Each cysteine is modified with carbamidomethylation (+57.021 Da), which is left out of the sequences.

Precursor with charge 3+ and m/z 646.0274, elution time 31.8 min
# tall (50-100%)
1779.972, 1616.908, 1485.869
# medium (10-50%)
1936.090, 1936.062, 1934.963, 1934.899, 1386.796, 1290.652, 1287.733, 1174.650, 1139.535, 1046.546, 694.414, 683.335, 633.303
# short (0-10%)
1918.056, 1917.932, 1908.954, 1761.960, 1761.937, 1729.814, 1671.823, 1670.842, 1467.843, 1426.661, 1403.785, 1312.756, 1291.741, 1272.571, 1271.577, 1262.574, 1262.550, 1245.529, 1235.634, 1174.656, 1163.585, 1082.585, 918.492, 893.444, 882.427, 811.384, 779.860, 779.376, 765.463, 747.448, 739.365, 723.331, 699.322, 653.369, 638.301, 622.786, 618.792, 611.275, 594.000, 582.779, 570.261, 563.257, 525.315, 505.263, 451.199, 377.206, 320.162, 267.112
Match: GVYMVVIKQGDKIQTEK
Certainty: 0.99
Modified residues: none; Chemical formula: C86H146N22O26S; Precursor mass error: +5.4 ppm; Share of listed intensity explained: 54%; Bond coverage: 10 of 16; Neutral mass: 1935.060 Da; Order not shown by the fragments: G1-V2, G10-I13, T15-K17
Peak labels: b3 = 320.162 | y3 = 377.206 | b4 = 451.199 | y4 = 505.263 | y15(3+) = 594.000 | y8 = 918.492 | y9 = 1046.546 | y10 = 1174.650 | y11 = 1287.733 | y12 = 1386.796 | y13-H2O = 1467.843 | y13 = 1485.869 | y14 = 1616.908 | y15-H2O = 1761.960 | y15 = 1779.972 | parent = 1936.062

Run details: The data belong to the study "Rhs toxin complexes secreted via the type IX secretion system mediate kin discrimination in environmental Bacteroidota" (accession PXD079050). Species: Chryseobacterium nematophagum. The sample: material: culture supernatant (secreted proteins); genotype: wild type; time: overnight culture; extract: TCA precipitation. Proteins were cut into peptides with trypsin. MS instrument: timsTOF HT.